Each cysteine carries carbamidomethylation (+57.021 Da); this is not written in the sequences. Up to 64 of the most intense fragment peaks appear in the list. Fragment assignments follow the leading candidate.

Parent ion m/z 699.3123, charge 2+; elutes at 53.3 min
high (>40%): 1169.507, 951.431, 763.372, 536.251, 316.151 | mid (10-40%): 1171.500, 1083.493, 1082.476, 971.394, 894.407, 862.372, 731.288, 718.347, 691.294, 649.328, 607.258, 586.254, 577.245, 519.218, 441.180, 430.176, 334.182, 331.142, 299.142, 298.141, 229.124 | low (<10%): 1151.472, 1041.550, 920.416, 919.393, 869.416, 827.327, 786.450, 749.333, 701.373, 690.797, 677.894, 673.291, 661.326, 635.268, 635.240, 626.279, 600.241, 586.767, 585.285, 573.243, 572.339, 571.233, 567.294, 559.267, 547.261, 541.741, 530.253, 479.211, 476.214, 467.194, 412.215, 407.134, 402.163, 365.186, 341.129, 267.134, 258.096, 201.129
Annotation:
951.431 y9+
1169.507 y11+
536.251 y5+
763.372 y7+
316.151 b3+
649.328 y6+
894.407 y8+
862.372 b8+
298.141 b3-H2O+
731.288 b7-H2O+
607.258 a6+
519.218 y5-NH3+
1082.476 y10+
635.240 b6+
476.214 y9++
919.393 b9+
690.797 precursor-NH3++
365.186 y3+
541.741 y10++
Rank 1: N[Deamidated]LSMGMNLGNMSK (confidence 98%)
Modified residues: deamidation on N1
Calculated mass: 1396.6149 Da
Backbone bonds with an ion: 9 of 12
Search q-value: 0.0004
Neutral mass: 1396.610 Da
Order not fixed by the main ion series: N1-L2, M11-K13

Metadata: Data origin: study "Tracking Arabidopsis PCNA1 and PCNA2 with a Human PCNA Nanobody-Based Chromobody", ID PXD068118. Origin (species): Arabidopsis thaliana. Recorded for this sample: material: flower buds; genotype: pPCNA1-PCNA1-TagRFP expressing; treatment: pull-down with RFP-Trap; extract: formaldehyde cross-linked RFP-Trap immunoprecipitate. Protease for the digest: trypsin. MS instrument: timsTOF Pro 2.